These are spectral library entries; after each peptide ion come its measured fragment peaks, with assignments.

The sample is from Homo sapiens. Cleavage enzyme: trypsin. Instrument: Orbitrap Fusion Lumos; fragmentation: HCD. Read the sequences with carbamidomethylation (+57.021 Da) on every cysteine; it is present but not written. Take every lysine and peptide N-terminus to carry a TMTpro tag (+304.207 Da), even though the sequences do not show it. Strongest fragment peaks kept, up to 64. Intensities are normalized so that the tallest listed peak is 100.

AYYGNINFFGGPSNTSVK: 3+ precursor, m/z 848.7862
110.071, 8; 120.081, 17 [immonium F]; 136.076, 9 [immonium Y]; 157.097, 3; 159.091, 3;
172.071, 4 [int. GN]; 175.118, 4; 178.408, 100; 178.414, 3; 228.134, 4 [int. NI];
230.170, 10; 234.123, 4; 240.134, 3; 263.139, 5; 281.124, 4 [int. PSN-H2O];
299.134, 9 [int. PSN]; 305.214, 10 [intact tag]; 323.224, 11; 376.251, 15 [b1+]; 388.288, 5;
404.283, 6; 418.299, 3; 451.320, 54 [y1+]; 493.767, 5; 494.268, 6;
510.790, 4; 519.302, 7; 539.314, 20 [b2+]; 550.388, 18 [y2+]; 558.803, 3;
624.321, 4; 624.824, 11; 637.420, 19 [y3+]; 677.417, 3; 702.378, 11 [b3+];
736.416, 4; 737.414, 7; 738.467, 9 [y4+]; 739.469, 10; 759.401, 9 [b4+];
852.508, 5 [y5+]; 853.513, 6; 873.442, 34 [b5+]; 986.526, 9 [b6+]; 987.528, 13;
1036.596, 8 [y7+]; 1094.616, 3; 1100.567, 9 [b7+]; 1101.570, 18; 1133.619, 3 [y9-NH3+];
1150.635, 6 [y9+]; 1151.637, 10; 1220.642, 4; 1247.636, 5 [b8+]; 1248.641, 8;
1298.711, 3; 1299.710, 3; 1395.703, 4; 1396.711, 5; 1453.736, 3;
1509.750, 4; 1510.756, 5; 1822.195, 6; 1822.398, 3
P(correct): 99%

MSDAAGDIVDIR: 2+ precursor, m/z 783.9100
110.071, 3; 120.081, 17; 136.076, 5; 159.092, 9; 173.056, 4;
175.119, 13 [y1+]; 178.400, 4; 178.404, 28; 178.410, 100; 183.113, 3;
186.087, 4; 201.123, 3; 227.066, 3; 230.113, 5; 230.170, 11;
232.177, 3; 243.109, 4; 244.093, 3 [int. AGD]; 271.177, 3 [y2-NH3+]; 278.114, 4;
288.203, 62 [y2+]; 305.214, 9 [intact tag]; 323.225, 11; 406.263, 3; 407.156, 3;
418.299, 4; 434.257, 8; 436.255, 4 [b1+]; 451.320, 16; 463.208, 8;
505.294, 4; 522.357, 6; 578.235, 4; 605.395, 9; 615.382, 13 [y5+];
620.321, 27; 638.313, 9 [b3+]; 706.441, 6; 709.351, 5 [b4+]; 733.404, 7;
734.363, 5; 735.364, 5; 751.937, 21; 789.478, 5; 833.430, 10;
834.434, 13; 848.431, 6; 897.350, 13; 929.502, 12 [y9+]; 952.435, 14 [b7+];
1020.498, 3; 1021.513, 5; 1044.417, 7; 1065.517, 4 [b8+]; 1131.561, 5 [y11+];
1279.610, 18 [b10+]; 1347.743, 4; 1404.672, 4; 1405.671, 12; 1406.670, 14;
1409.682, 7; 1410.685, 10; 1411.687, 12; 1438.685, 3
P(correct): 99%